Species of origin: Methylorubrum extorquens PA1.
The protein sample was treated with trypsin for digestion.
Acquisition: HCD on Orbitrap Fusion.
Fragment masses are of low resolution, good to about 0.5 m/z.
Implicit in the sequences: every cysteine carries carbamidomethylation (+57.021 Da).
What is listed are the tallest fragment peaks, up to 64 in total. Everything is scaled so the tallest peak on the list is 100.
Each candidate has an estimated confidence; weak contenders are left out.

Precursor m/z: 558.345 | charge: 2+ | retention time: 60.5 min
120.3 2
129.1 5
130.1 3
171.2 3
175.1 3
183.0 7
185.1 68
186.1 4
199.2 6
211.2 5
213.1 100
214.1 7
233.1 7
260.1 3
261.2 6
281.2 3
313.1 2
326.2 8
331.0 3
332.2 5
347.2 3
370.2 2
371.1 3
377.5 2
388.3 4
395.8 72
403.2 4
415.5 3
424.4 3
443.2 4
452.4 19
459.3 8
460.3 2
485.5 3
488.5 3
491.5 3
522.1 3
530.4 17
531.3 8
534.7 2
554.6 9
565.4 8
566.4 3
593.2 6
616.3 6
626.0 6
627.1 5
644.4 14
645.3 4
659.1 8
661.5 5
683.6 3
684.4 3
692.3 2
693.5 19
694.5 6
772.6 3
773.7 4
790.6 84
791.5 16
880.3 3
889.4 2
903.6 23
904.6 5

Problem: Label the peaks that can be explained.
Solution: [(388.3, "y3 +QLK"), (459.3, "y4 +A"), (530.4, "y5 +A"), (693.5, "y6 +Y"), (790.6, "y7 +P"), (395.8, "y7^2+"), (903.6, "y8 +L"), (452.4, "y8^2+"), (213.1, "b2 +VI"), (326.2, "b3 +L"), (129.1, "y1-H2O"), (185.1, "a2"), (460.3, "y4 isotope"), (531.3, "y5 isotope"), (694.5, "y6 isotope"), (791.5, "y7 isotope"), (904.6, "y8 isotope")]

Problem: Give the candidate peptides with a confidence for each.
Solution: VILPYAAQLK
P(correct): 99%

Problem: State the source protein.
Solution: ABC transporter substrate-binding protein (KEC54_01460, A0AAX3WHR3), residues 479 to 488; it is shared, with other genes numbering 2.

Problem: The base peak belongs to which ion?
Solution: m/z 213.1 is b2: the first 2 residues (VI), charge 1+.